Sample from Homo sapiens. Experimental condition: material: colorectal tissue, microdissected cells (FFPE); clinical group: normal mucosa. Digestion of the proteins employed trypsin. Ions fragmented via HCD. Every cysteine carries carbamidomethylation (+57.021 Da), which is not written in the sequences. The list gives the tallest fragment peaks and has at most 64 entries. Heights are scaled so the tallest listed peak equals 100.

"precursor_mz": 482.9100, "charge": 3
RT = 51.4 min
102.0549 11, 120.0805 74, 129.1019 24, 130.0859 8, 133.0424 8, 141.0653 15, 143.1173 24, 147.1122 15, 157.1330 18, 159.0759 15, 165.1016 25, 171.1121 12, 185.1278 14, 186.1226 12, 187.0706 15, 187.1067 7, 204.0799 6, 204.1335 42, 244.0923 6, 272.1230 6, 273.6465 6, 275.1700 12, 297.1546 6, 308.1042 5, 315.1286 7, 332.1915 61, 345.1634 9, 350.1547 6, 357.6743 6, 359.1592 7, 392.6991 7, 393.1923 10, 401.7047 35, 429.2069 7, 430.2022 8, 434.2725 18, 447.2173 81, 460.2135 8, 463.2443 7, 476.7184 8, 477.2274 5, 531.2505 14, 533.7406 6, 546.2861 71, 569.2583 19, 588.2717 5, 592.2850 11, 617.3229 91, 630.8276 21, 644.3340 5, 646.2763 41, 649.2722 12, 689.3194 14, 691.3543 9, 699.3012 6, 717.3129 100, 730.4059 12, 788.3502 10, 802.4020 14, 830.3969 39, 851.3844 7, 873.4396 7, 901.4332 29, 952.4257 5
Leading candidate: GESRSEALAVDGAGK, secure, 99%
Modifications: none; Molecular formula: C58H99N19O24; Share of listed intensity explained: 72%; Bonds covered: 11 of 14; Organism: Homo sapiens; Neutral mass: 1445.708 Da
Interpreted peaks:
- imm(E), 102.0549
- y1-H2O, 129.1019
- y1-NH3, 130.0859
- int. AV-CO, 143.1173
- y1, 147.1122
- int. AL-CO, 157.1330
- a2, 159.0759
- int. AV, 171.1121
- int. AL, 185.1278
- y2-H2O, 186.1226
- b2, 187.0706
- y2-NH3, 187.1067
- y2, 204.1335
- int. DGA, 244.0923
- int. VDG, 272.1230
- y6++, 273.6465
- y3, 275.1700
- b6-NH3++, 315.1286
- y4, 332.1915
- b7-H2O++, 350.1547
- b7++, 359.1592
- y5-H2O, 429.2069
- b4, 430.2022
- y5, 447.2173
- int. ESRS, 460.2135
- y6, 546.2861
- y7, 617.3229
- y13++, 630.8276
- b6, 646.2763
- a7, 689.3194
- b7-H2O, 699.3012
- b7, 717.3129
- y8, 730.4059
- a8, 802.4020
- b8, 830.3969
- a9, 873.4396
- b9, 901.4332